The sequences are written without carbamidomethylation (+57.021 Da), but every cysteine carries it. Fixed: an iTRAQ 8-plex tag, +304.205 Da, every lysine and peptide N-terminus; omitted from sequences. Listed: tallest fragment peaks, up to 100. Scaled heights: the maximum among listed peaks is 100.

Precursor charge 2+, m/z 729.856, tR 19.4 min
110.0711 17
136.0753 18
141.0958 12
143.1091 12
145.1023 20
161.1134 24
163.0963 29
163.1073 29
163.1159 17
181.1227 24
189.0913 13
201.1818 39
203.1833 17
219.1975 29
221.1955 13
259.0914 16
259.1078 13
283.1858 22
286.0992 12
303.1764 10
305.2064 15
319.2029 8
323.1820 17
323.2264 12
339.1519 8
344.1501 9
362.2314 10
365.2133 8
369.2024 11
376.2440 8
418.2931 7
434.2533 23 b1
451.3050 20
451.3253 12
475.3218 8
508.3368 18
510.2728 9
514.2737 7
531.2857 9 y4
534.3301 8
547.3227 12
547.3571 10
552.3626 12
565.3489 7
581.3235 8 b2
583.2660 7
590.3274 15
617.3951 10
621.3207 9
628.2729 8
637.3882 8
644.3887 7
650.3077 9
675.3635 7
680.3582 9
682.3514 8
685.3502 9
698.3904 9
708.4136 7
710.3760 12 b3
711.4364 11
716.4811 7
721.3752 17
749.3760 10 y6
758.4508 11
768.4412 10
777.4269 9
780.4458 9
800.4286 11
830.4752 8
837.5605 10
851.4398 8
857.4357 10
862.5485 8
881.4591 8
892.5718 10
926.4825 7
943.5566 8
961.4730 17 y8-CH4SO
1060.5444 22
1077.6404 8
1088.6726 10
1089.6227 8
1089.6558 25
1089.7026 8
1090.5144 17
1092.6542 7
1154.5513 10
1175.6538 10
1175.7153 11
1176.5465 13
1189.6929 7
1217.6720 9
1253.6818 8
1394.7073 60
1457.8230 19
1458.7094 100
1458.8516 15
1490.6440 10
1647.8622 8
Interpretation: EFEM[Oxidation]ALQDR
Probability: 0.90
Modified residues: oxidation on M4; Calculated mass: 1457.7127 Da; Explained intensity: 6%; Cleavages seen: 4 of 8; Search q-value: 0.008; Observed mass: 1457.697 Da

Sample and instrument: The material is from Arachis hypogaea. Sample conditions: run type: fraction series; material: shell; extract: high-pH reversed-phase peptide fraction; itraq channels: mixed treatment conditions. Cleaved with trypsin. Acquisition instrument: TripleTOF 5600.